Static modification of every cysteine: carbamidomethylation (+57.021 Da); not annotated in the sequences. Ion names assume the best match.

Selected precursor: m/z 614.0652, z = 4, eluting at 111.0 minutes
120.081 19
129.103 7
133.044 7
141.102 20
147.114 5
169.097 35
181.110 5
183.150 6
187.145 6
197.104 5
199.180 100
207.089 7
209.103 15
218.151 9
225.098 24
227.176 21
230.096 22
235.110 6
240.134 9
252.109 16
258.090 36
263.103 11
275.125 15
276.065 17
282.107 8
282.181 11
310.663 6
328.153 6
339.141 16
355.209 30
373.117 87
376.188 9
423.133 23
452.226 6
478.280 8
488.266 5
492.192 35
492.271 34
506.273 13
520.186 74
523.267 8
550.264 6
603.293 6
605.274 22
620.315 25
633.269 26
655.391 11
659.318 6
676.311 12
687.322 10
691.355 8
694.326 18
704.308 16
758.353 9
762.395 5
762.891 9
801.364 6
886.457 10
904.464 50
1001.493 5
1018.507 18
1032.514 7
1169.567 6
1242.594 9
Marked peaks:
- y1, 147.114
- y2, 218.151
- y3, 355.209
- y4, 492.271
- y6, 694.326
- y8, 904.464
- y9, 1018.507
- y11, 1242.594
- y14++, 762.395
- b2, 227.176
- y1-H2O, 129.103
- y6-H2O, 676.311
- y8-H2O, 886.457
- y9-NH3, 1001.493
- a2, 199.180
- internal APA, 240.134
- internal IAP, 282.181
- internal SHN, 339.141
- internal PCD, 373.117
- internal DFI, 376.188
- internal CDF, 423.133
- internal ISHN, 452.226
- internal PAISH, 506.273
- internal PCDF, 520.186
- internal PLSDH, 550.264
- internal PAISHN, 620.315
- internal PCDFI, 633.269
- internal PLSDHH, 687.322
- internal PCDFIA, 704.308
- immonium F, 120.081
- immonium C(cam), 133.044
- y14++ iso1, 762.891
Rank 1: LIPCDFIAPAISHNPLSDHHAK [90%]
Elemental formula: C110H169N31O31S
Error: -0.2 ppm
Share of listed intensity explained: 63%
Bond coverage: 10 of 21
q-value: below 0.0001
Taxon: Proteus mirabilis

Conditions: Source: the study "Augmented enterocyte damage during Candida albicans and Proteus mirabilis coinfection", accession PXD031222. Organisms in this study: Candida albicans and Proteus mirabilis HI4320. The sample: strain: HI4320; medium: KBM cell culture medium; treatment: none (unconditioned medium); time: 5 h. Digestion protease: trypsin. The experiment used Q Exactive HF as its mass spectrometer.